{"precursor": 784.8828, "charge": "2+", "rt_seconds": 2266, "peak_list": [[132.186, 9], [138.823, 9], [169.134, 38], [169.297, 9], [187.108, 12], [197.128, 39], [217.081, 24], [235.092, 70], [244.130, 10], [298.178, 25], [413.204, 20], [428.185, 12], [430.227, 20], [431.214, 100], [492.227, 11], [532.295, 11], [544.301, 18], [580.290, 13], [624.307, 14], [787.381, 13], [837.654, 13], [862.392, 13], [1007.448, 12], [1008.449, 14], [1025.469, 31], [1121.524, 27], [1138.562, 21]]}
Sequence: AGNNAITYGYLPVTD
Chance of being right: 90%
PTMs: none
Error: -0.5 ppm
Backbone bonds with an ion: 5 of 14
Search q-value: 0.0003
From protein: Periplasmic oligopeptide-binding protein (oppA, A0A0D8FXN5)
Observed mass: 1567.751 Da
Peak identities: 169.134 -> int. PV-CO, 197.128 -> int. PV, 217.081 -> y2-H2O+, 235.092 -> y2+, 298.178 -> int. PVT, 413.204 -> y4-H2O+, 428.185 -> b5+, 431.214 -> y4+, 544.301 -> y5+, 624.307 -> b7-H2O+, 787.381 -> b8-H2O+, 862.392 -> b9+, 1007.448 -> b10-H2O+, 1008.449 -> b10-NH3+, 1025.469 -> b10+, 1121.524 -> b11-NH3+, 1138.562 -> b11+

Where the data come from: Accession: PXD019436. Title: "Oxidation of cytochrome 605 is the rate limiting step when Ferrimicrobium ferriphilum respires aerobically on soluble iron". The biological material was derived from Ferrimicrobium acidiphilum DSM 19497. Protease: trypsin. Instrument: Orbitrap Fusion; fragmentation: HCD.